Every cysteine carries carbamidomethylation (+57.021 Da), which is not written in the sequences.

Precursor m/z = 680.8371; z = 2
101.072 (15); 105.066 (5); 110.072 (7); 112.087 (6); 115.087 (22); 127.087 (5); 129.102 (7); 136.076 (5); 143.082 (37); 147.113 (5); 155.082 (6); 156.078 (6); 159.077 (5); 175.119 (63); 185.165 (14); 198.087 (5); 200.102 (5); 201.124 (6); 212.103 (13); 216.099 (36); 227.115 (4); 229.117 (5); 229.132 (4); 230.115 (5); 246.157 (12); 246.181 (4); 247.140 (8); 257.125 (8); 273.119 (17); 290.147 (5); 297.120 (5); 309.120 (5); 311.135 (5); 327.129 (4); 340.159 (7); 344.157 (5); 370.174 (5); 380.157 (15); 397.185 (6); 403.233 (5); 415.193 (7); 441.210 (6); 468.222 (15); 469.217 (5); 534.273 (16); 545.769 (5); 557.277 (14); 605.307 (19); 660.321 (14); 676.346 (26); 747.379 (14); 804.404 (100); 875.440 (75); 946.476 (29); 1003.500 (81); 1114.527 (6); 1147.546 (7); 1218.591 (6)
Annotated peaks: 175.119 [y1]; 290.147 [y2]; 403.233 [y3]; 534.273 [y4]; 605.307 [y5]; 676.346 [y6]; 747.379 [y7]; 804.404 [y8]; 875.440 [y9]; 946.476 [y10]; 1003.500 [y11]; 1218.591 [y13]; 143.082 [b2]; 230.115 [b3]; 415.193 [b5]; 273.119 [y2-NH3]; 1114.527 [y12-NH3]; 212.103 [b3-H2O]; 340.159 [b4-H2O]; 397.185 [b5-H2O]; 468.222 [b6-H2O]; 115.087 [a2]; 159.077 [internal AS]; 198.087 [internal SQ-H2O]; 200.102 [internal GAA]; 201.124 [internal LD-CO]; 216.099 [internal SQ]; 229.117 [internal LD]; 257.125 [internal QGA]; 344.157 [internal ASQG]; 101.072 [imm Q]; 112.087 [imm R-NH3]
Proposed sequence: AASQGAAGAAAMLDR (firm, 99%)
Modified residues: none
Chemical formula: C54H93N19O20S
Monoisotopic mass: 1359.6565 Da
Error: +2.3 ppm
Share of listed intensity explained: 78%
Bond coverage: 13 of 14
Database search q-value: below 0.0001
Precursor neutral mass: 1359.660 Da

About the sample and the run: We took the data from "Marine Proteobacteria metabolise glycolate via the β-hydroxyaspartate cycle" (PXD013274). This sample is of Paracoccus denitrificans PD1222 origin. Sample conditions: strain: PD1222; material: cells; time: mid-exponential phase; extract: SDS lysate, tryptic peptides (SP3). Digestion protease: trypsin. These spectra were measured on Q Exactive.